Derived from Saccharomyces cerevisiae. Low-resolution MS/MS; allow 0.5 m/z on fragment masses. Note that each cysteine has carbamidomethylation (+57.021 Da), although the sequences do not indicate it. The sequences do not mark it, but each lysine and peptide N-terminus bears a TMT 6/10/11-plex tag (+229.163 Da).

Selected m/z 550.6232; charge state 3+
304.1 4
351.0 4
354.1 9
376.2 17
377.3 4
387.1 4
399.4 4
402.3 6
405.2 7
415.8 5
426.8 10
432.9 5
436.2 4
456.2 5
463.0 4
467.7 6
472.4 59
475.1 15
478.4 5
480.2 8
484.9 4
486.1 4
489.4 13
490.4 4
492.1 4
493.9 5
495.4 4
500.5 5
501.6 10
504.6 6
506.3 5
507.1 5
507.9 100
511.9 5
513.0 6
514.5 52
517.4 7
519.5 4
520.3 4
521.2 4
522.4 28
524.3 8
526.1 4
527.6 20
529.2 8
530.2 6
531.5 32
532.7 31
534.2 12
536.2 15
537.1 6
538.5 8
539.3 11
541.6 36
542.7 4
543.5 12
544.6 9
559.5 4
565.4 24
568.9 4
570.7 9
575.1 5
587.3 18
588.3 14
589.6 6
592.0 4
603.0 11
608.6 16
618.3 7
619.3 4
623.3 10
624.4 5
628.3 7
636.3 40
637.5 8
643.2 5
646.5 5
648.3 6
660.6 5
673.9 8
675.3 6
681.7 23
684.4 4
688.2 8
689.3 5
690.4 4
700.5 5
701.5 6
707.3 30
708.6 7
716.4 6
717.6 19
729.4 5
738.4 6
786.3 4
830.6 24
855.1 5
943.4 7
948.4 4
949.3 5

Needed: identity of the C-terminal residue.
That is arginine (R).

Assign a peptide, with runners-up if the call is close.
LEMLGGLAACTER
How sure: near certain
Could also be: none close

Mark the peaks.
| m/z | ion |
|---|---|
| 354.1 | y6^2 |
| 405.2 | y3 |
| 472.4 | b2 or b7^2 |
| 507.9 | b8^2 |
| 524.3 | y10^2 |
| 543.5 | b9^2 |
| 565.4 | y4 |
| 623.3 | b10^2 |
| 636.3 | y5 |
| 673.9 | b11^2 |
| 707.3 | y6 |
| 716.4 | b4 |
| 830.6 | b6 |